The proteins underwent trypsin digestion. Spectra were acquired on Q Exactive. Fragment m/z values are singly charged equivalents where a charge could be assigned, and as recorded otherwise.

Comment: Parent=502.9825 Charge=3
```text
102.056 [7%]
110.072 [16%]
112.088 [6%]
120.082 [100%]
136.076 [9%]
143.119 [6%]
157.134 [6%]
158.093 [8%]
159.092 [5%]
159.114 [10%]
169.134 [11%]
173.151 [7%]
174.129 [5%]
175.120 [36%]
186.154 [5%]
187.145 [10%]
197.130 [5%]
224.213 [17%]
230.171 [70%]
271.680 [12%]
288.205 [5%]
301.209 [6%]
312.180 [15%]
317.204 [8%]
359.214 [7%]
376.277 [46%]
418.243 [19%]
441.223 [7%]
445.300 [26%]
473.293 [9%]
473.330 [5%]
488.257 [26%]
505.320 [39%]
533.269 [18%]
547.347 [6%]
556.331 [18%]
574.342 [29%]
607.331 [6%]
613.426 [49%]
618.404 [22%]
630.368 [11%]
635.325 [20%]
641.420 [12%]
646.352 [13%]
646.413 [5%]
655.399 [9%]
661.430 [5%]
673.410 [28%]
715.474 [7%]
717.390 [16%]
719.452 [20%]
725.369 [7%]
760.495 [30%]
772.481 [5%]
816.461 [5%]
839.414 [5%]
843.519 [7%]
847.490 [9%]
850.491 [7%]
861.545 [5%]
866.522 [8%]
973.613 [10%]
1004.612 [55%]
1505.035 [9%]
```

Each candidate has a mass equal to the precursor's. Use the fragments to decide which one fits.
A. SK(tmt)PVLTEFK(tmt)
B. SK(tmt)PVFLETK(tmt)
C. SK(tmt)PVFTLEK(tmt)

C: SK(tmt)PVFTLEK(tmt). b and y ion matches: 5 for A, 6 for B and 8 for C.

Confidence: near certain, 99%
Peaks accounted for: 102.056: imm E | 120.082: imm F | 230.171: intact tag | 271.680: b3++ | 376.277: y1 | 445.300: b2 | 505.320: y2 | 613.426: a4 | 618.404: y3 | 641.420: b4 | 719.452: y4 | 866.522: y5